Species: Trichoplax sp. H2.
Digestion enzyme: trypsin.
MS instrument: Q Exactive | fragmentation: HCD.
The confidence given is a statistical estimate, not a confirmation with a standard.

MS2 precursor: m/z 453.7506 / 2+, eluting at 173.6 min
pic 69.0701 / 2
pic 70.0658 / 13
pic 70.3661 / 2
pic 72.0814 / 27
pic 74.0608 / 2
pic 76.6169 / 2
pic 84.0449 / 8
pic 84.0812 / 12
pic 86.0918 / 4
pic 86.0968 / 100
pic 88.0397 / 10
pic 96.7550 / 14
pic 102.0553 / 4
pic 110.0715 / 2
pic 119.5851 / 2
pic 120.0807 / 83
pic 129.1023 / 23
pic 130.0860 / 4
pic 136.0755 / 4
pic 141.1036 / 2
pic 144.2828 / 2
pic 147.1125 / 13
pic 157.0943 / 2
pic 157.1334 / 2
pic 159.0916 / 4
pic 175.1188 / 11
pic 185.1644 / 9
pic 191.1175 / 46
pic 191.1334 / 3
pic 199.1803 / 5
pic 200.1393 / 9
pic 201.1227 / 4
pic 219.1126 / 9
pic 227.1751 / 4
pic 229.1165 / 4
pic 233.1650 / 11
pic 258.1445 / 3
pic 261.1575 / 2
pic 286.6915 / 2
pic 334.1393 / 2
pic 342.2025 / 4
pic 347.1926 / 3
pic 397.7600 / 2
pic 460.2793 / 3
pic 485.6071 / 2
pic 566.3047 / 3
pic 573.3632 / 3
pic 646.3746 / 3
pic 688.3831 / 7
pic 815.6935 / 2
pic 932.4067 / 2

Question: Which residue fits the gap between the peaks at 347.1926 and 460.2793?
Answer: They sit 113.0867 apart, and that matches leucine or isoleucine (L/I) (residue mass 113.0841).

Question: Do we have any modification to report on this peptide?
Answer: None to report.

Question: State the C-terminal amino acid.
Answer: The residue is lysine (K).

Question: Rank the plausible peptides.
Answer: AFDLLAEK
Posterior probability: 99%

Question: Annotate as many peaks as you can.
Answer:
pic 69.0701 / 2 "?"
pic 70.0658 / 13 "?"
pic 70.3661 / 2 "?"
pic 72.0814 / 27 "?"
pic 74.0608 / 2 "?"
pic 76.6169 / 2 "?"
pic 84.0449 / 8 "Imm-E-H2O"
pic 84.0812 / 12 "Imm-K-NH3"
pic 86.0918 / 4 "?"
pic 86.0968 / 100 "Imm-L/I"
pic 88.0397 / 10 "Imm-D"
pic 96.7550 / 14 "?"
pic 102.0553 / 4 "Imm-E"
pic 110.0715 / 2 "?"
pic 119.5851 / 2 "?"
pic 120.0807 / 83 "Imm-F"
pic 129.1023 / 23 "y(1)-H2O"
pic 130.0860 / 4 "y(1)-NH3"
pic 136.0755 / 4 "?"
pic 141.1036 / 2 "?"
pic 144.2828 / 2 "?"
pic 147.1125 / 13 "y(1)"
pic 157.0943 / 2 "?"
pic 157.1334 / 2 "?"
pic 159.0916 / 4 "?"
pic 175.1188 / 11 "?"
pic 185.1644 / 9 "?"
pic 191.1175 / 46 "a(2)"
pic 191.1334 / 3 "?"
pic 199.1803 / 5 "internal LL-CO"
pic 200.1393 / 9 "?"
pic 201.1227 / 4 "internal DL-CO"
pic 219.1126 / 9 "b(2)"
pic 227.1751 / 4 "internal LL"
pic 229.1165 / 4 "internal DL"
pic 233.1650 / 11 "?"
pic 258.1445 / 3 "y(2)-H2O"
pic 261.1575 / 2 "?"
pic 286.6915 / 2 "?"
pic 334.1393 / 2 "b(3)"
pic 342.2025 / 4 "internal DLL"
pic 347.1926 / 3 "y(3)"
pic 397.7600 / 2 "?"
pic 460.2793 / 3 "y(4)"
pic 485.6071 / 2 "?"
pic 566.3047 / 3 "?"
pic 573.3632 / 3 "y(5)"
pic 646.3746 / 3 "?"
pic 688.3831 / 7 "y(6)"
pic 815.6935 / 2 "?"
pic 932.4067 / 2 "?"

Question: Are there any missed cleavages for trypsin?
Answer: None.

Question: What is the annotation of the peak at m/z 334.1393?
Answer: The peak at m/z 334.1393 belongs to b(3), i.e. the first 3 residues (AFD), charge 1+.